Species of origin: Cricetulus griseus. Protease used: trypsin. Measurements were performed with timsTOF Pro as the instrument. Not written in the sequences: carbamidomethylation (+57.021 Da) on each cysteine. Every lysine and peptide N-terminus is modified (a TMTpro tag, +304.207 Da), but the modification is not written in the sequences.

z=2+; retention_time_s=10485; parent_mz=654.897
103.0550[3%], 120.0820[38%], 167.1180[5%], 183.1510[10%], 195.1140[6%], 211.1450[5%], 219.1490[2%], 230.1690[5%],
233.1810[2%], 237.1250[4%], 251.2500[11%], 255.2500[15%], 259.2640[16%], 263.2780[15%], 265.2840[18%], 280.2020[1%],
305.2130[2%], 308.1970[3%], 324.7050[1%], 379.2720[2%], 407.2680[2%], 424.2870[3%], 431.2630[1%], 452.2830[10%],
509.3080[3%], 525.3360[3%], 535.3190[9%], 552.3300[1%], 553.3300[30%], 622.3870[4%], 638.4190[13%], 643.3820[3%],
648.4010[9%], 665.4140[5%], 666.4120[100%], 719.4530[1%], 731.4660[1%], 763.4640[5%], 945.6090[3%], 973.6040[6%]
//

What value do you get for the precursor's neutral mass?
1307.779 Da. Working: subtract the proton mass 1.00728 from the m/z, then multiply by 2.

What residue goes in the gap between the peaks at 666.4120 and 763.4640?
Observed 97.0520, residue mass 97.0528, matched to proline (P).

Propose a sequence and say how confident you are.
FTLPPLVFA
Conf.: 99%

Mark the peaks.
666.4120: b3; 120.0820: Imm-F; 553.3300: b2; 638.4190: a3; 452.2830: b1; 183.1510: int. LP-CO; 535.3190: b2-H2O; 648.4010: b3-H2O; 195.1140: int. PP; 973.6040: b6; 167.1180: int. PP-CO; 211.1450: int. LP; 763.4640: b4; 237.1250: y2; 945.6090: a6; 643.3820: y6; 308.1970: int. LPP; 525.3360: a2; 424.2870: a1; 407.2680: int. PPLV; 305.2130: whole tag; 431.2630: y4-H2O

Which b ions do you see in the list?
b1, b2, b3, b4 and b6.

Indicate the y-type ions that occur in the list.
y2 and y6.